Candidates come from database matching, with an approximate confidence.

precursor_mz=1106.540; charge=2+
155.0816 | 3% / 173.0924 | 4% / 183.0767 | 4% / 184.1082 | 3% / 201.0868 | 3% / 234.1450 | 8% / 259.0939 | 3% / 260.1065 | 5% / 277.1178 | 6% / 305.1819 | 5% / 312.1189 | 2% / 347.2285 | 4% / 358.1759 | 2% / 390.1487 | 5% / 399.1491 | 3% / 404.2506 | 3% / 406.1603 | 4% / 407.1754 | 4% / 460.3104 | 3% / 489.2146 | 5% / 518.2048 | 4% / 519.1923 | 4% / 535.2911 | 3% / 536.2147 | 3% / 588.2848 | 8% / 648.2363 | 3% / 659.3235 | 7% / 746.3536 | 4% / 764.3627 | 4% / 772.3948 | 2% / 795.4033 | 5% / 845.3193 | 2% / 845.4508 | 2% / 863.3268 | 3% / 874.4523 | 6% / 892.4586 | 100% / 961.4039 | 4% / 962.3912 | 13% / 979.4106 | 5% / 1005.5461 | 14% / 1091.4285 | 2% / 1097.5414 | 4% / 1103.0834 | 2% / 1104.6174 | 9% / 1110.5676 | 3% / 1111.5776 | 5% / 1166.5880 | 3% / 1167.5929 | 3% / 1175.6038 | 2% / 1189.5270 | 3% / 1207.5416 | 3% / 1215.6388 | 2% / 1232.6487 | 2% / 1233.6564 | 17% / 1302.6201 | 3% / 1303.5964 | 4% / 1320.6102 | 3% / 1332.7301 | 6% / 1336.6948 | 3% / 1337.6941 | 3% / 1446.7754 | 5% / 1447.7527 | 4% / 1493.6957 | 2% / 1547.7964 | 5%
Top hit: QMFEETNVEVIPPYMVASK (secure)
Formula: C99H154N22O31S2; Matched intensity: 80%; Backbone bonds with an ion: 15 of 18; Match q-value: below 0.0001; From protein: Actin-like protein 6A (NEMVEDRAFT_v1g157748, A7REX7); Location: 212-230; Order not shown by the fragments: Q1-M2, P13-Y14, S18-K19
What each peak is:
* 892.46 = y8
* 1233.66 = y11
* 1005.55 = y9
* 962.39 = b8-17
* 1104.62 = y10
* 234.15 = y2
* 588.28 = internal-PPYMV
* 659.32 = internal-PPYMVA
* 277.12 = internal-FE
* 874.45 = y8-18
* 1332.73 = y12
* 1547.80 = y14
* 489.21 = internal-PPYM
* 260.11 = b2
* 390.15 = b3-17
* 795.40 = y7
* 1446.78 = y13
* 979.41 = b8
* 305.18 = y3
* 1097.54 = p-18^2
* 1303.60 = b11-17
* 406.16 = internal-FEE
* 961.40 = b8-18
* 518.20 = b4-18
* 407.18 = b3
* 519.19 = b4-17
* 535.29 = y5
* 404.25 = y4
* 1207.54 = b10
* 1189.53 = b10-18
* 1302.62 = b11-18
* 536.21 = b4
* 259.09 = internal-EE
* 1320.61 = b11
* 863.33 = b7-17
* 648.24 = b5-17
* 1091.43 = b9-17
* 358.18 = internal-PPY
* 1215.64 = y11-18

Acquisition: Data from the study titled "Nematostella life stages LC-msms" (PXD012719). Species of origin: Nematostella vectensis. The protease here was trypsin. Instrument: Q Exactive (fragmentation by HCD).